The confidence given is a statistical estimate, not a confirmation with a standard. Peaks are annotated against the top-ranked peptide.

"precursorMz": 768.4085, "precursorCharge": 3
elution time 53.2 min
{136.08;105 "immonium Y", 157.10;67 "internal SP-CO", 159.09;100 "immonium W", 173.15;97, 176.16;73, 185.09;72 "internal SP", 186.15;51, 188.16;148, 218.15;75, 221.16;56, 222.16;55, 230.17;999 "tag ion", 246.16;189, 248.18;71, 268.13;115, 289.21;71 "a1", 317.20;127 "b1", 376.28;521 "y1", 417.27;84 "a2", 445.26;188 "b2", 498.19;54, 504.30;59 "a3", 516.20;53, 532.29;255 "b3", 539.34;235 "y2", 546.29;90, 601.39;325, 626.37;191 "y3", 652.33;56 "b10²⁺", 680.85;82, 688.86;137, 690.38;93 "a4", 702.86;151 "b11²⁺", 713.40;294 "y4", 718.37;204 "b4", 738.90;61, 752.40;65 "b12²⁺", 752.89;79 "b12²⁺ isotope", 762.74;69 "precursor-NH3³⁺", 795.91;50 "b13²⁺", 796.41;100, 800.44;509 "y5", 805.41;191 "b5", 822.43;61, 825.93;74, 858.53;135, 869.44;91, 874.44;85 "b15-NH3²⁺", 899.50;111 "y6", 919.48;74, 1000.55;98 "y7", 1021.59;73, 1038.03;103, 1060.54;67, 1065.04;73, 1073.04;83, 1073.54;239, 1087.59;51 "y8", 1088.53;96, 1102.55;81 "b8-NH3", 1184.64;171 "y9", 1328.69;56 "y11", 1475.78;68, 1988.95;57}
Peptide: [TMT6plex]-SQSWSR[Methyl]GSPSTVSSSYK[TMT6plex] (confidence 90%)
Formula: C94[13C]8H161N25[15N]2O33
Explained intensity: 64%
Species: Mus musculus
Neutral mass: 2302.204 Da
Residues whose order the peaks leave open: G7-S8

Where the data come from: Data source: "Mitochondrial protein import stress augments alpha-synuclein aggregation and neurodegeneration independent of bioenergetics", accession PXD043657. Derived from Mus musculus. Experimental condition: material: spinal cord, Triton X-100 insoluble fraction; extract: 0.5% Triton X-100 insoluble fraction. Proteins were cut into peptides with trypsin. What were the spectra measured on? Orbitrap Fusion Lumos.